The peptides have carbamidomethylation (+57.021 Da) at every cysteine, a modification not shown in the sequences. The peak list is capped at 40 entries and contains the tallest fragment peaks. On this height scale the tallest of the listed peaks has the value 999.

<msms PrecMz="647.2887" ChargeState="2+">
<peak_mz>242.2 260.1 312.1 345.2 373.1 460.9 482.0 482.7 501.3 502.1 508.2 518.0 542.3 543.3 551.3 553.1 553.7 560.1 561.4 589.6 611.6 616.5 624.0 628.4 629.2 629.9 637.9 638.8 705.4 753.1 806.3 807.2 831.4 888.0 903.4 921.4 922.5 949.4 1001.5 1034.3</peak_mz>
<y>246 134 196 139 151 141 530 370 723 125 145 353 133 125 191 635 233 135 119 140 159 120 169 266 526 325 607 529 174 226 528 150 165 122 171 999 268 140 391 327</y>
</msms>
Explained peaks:
242.2: b3-H2O
260.1: b3
312.1: y2
345.2: a4
373.1: b4
518.0: y8²⁺
542.3: y4
553.1: y9²⁺
637.9: parent-H2O²⁺
705.4: y5
806.3: y6
807.2: y6+i
903.4: y7-H2O
921.4: y7
922.5: y7+i
1034.3: y8
Peptide: STAIDTYDDHR
Confidence: high, 99%
Alternative assignments: -
Formula: C53H80N16O22 | Calculated mass: 1292.5633 Da | Protein match: 3-phosphoshikimate 1-carboxyvinyltransferase (KP509_01G111800, A0A8T2VGE4) | Protein positions: 471-481 | Species: Ceratopteris richardii | Measured neutral mass: 1292.563 Da | Order not shown by the fragments: S1-T2, H10-R11

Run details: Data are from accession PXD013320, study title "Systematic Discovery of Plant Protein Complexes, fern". The specimen is from Ceratopteris richardii. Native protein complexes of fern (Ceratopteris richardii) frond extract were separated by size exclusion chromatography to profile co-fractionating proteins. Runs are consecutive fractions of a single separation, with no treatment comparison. Sample details: run type: fraction series; material: frond extract; extract: native extract, size exclusion chromatography. Cleavage enzyme: trypsin. These spectra were measured on Orbitrap Fusion. Fragment m/z values are accurate only to about 0.5.